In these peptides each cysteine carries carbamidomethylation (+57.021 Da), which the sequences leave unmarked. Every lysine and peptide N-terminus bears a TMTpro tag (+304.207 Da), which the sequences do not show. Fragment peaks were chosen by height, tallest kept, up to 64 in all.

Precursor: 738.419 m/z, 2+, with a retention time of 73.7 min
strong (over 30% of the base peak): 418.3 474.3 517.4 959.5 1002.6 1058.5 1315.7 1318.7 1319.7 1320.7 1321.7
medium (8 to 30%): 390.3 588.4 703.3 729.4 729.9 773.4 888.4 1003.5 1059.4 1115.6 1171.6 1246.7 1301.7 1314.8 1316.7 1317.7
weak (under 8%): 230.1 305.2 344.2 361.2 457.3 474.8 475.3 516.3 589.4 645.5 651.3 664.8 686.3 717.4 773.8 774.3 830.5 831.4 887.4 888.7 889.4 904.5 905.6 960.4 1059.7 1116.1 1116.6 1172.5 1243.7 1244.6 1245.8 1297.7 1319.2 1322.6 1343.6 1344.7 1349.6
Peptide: LVAGQGGDLWR [near certain]
PTMs: only the fixed ones; Elemental formula: C60[13C]7H107N17[15N]2O18; Theoretical neutral mass: 1474.8217 Da; Explained intensity: 56%; Protein's organism: Streptomyces formicae; Order not shown by the fragments: none
Peak assignments: 344.2 (y2-NH3), 361.2 (y2), 390.3 (a1), 418.3 (b1), 457.3 (y3-NH3), 474.3 (y3), 517.4 (b2), 588.4 (b3), 645.5 (b4), 686.3 (y6-NH3), 703.3 (y6), 729.4 (precursor-H2O^2), 773.4 (b5), 830.5 (b6), 887.4 (b7), 888.4 (y8), 959.5 (y9), 960.4 (y9+i), 1002.6 (b8), 1003.5 (b8+i), 1058.5 (y10), 1059.4 (y10+i), 1115.6 (b9), 1301.7 (b10)

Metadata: Sample origin: Streptomyces formicae. The sample: material: whole-cell biomass; medium: SFM agar; time: 5 days growth. Proteins were subjected to digestion with trypsin. Acquisition details: instrument Orbitrap Eclipse, fragmentation CID. Fragment m/z values are accurate only to about 0.5.